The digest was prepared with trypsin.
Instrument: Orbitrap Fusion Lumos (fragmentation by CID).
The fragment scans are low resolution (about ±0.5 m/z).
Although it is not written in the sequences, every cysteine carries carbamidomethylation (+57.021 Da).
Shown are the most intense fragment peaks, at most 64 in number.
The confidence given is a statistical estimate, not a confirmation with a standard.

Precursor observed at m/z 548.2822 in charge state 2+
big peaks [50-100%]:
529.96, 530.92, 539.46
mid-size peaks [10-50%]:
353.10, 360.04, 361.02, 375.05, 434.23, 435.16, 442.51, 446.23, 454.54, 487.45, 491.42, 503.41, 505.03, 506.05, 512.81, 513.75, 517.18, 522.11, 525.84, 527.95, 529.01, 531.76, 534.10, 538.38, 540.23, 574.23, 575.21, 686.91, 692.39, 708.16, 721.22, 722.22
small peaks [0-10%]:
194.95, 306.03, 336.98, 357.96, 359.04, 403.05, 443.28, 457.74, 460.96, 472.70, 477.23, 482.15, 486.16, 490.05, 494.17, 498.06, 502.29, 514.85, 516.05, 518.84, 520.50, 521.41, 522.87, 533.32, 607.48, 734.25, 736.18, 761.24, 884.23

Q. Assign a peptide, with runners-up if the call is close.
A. NPYFGATIGR - very strong

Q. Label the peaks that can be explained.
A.
| m/z | ion |
|---|---|
| 446.23 | y4 |
| 517.18 | y5 |
| 574.23 | y6 |
| 721.22 | y7 |
| 884.23 | y8 |
| 491.42 | y9++ |
| 375.05 | b3 |
| 522.11 | b4 |
| 194.95 | b2-NH3 |
| 357.96 | b3-NH3 |
| 505.03 | b4-NH3 |
| 734.25 | b7-NH3 |
| 494.17 | a4 |
| 539.46 | p-H2O++ |
| 575.21 | y6 iso1 |
| 722.22 | y7 iso1 |

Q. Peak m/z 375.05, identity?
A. The ion observed at m/z 375.05 is b3. It represents the first 3 residues (NPY), charge 1+.

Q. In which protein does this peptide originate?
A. Galactose mutarotase (PIBRA_LOCUS14188, A0A9P0TZW6, Pieris brassicae), residues 139 to 148 (shared; other genes: 1).

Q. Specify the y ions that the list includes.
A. y4, y5, y6, y7, y8 and y9.

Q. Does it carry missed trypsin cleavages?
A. None.